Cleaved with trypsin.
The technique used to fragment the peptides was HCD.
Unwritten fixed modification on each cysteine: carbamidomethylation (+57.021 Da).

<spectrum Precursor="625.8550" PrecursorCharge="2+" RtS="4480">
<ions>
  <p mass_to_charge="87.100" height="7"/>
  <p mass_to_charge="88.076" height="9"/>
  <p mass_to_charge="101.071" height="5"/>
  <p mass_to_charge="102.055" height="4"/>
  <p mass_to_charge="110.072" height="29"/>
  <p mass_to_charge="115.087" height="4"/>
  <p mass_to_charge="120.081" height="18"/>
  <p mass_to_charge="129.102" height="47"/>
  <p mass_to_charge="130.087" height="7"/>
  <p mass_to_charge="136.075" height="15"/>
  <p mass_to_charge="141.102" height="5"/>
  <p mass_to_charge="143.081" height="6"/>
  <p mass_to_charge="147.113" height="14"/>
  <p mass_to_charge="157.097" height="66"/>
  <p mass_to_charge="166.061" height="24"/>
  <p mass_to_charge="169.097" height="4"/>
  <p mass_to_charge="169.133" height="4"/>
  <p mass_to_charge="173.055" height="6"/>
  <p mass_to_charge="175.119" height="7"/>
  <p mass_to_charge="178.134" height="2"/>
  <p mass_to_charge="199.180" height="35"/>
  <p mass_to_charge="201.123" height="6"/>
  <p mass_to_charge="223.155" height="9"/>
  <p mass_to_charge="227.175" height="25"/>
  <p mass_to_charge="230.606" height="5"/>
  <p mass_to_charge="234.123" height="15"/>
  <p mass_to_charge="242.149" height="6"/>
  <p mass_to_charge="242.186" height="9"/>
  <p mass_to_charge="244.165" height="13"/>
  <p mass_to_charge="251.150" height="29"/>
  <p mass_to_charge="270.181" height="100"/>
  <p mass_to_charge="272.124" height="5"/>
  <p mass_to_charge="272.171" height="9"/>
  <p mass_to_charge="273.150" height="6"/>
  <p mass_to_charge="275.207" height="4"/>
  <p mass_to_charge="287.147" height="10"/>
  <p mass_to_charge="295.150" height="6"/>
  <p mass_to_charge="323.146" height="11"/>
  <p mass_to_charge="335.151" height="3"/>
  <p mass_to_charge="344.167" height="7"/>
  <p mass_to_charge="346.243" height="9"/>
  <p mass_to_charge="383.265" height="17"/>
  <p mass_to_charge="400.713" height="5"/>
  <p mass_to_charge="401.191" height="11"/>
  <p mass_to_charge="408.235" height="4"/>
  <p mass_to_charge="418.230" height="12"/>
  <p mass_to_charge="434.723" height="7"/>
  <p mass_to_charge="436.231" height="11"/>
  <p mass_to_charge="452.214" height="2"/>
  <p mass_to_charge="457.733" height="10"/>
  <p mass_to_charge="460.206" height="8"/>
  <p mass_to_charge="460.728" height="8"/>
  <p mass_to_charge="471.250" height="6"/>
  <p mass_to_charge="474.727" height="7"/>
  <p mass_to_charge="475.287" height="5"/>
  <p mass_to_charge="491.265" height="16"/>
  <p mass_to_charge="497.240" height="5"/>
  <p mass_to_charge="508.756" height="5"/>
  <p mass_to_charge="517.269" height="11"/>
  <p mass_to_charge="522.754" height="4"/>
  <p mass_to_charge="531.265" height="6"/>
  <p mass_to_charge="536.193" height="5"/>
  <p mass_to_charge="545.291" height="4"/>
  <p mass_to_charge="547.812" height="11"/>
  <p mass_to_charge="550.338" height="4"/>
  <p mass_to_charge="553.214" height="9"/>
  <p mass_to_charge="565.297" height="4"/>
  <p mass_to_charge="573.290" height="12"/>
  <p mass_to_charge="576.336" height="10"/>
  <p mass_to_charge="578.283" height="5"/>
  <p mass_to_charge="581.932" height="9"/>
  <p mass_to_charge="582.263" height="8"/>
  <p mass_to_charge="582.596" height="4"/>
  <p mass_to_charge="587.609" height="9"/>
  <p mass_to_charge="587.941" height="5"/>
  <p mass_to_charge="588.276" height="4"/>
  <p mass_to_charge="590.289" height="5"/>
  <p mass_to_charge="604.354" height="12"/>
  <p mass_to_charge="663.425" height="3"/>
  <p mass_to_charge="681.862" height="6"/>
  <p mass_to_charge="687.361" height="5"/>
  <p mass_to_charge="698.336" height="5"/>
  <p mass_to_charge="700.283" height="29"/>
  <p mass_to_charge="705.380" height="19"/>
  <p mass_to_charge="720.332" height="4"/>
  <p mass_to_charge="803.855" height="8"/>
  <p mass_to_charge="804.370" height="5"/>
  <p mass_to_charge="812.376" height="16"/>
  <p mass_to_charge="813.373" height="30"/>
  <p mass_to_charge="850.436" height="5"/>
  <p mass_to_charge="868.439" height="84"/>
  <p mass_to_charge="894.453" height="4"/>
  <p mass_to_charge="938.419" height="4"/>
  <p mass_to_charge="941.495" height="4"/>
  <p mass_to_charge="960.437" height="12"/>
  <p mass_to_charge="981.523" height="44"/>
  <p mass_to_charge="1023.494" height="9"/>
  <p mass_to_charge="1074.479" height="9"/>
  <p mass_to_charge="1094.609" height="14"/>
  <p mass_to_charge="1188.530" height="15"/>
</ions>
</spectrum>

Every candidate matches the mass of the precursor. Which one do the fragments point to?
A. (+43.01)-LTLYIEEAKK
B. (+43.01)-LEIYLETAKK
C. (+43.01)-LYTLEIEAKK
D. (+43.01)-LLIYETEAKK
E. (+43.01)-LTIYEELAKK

D; (+43.01)-LLIYETEAKK. b and y ion matches: 7 for A, 7 for B, 7 for C, 15 for D and 6 for E.

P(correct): 99%
Explained peaks: 147.113 y1; 275.207 y2; 346.243 y3; 475.287 y4; 576.336 y5; 705.380 y6; 868.439 y7; 434.723 y7++; 981.523 y8; 491.265 y8++; 1094.609 y9; 547.812 y9++; 157.097 b1; 270.181 b2; 383.265 b3; 130.087 y1-NH3; 687.361 y6-H2O; 850.436 y7-H2O; 129.102 a1; 242.186 a2; 199.180 internal LI-CO; 227.175 internal LI; 102.055 imm. E; 136.075 imm. Y